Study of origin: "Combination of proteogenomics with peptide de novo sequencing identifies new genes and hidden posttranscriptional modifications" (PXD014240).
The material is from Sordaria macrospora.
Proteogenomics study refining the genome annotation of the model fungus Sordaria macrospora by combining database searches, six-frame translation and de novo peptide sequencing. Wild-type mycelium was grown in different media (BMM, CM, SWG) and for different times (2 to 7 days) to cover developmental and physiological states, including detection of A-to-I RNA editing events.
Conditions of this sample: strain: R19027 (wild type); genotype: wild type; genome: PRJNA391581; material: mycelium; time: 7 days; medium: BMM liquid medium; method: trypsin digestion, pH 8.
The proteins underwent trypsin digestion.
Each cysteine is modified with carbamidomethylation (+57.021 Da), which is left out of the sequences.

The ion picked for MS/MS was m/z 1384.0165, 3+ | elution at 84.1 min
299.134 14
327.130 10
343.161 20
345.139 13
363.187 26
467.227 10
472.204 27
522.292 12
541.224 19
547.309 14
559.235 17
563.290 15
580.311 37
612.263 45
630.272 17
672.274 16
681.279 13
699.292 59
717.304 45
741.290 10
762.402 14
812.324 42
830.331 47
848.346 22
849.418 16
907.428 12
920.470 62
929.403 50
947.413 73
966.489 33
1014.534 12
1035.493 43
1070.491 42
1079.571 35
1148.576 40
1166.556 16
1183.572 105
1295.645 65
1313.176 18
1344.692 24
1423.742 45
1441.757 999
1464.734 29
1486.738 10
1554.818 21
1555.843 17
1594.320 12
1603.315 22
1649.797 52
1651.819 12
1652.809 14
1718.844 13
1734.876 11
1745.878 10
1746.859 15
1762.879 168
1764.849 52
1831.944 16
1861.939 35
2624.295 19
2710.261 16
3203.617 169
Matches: {"DVQESASMVPNSPAIPSHIQTENYIPPVLDASSQAITDK": "very strong"}
Chemical formula: C179H285N47O64S; Calculated mass: 4149.0212 Da; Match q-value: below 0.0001; Source protein: Uncharacterized protein (SMACR_04373, A0A8S8ZHL8); Protein positions: 126-164; Species: Sordaria macrospora; Precursor neutral mass: 4149.028 Da; Order not fixed by the main ion series: D1-Q3, P10-I15, P16-E22, N23-Y24, P27-V28, S33-Q34, A35-I36, T37-K39
Interpreted peaks: [(363.19, "y3"), (547.31, "y5"), (762.40, "y7"), (849.42, "y8"), (920.47, "y9"), (1035.49, "y10"), (1148.58, "y11"), (1344.69, "y13"), (1441.76, "y14"), (1554.82, "y15"), (1831.94, "y17"), (2624.30, "y24"), (3203.62, "y30"), (343.16, "b3"), (472.20, "b4"), (559.24, "b5"), (630.27, "b6"), (717.30, "b7"), (848.35, "b8"), (947.41, "b9"), (1423.74, "y14-H2O"), (541.22, "b5-H2O"), (612.26, "b6-H2O"), (699.29, "b7-H2O"), (830.33, "b8-H2O"), (929.40, "b9-H2O"), (299.13, "internal-PNS"), (327.13, "internal-QES-H2O"), (345.14, "internal-QES"), (467.23, "internal-PNSPA"), (522.29, "internal-PPVLD"), (563.29, "internal-PSHIQ"), (580.31, "internal-PNSPAI")]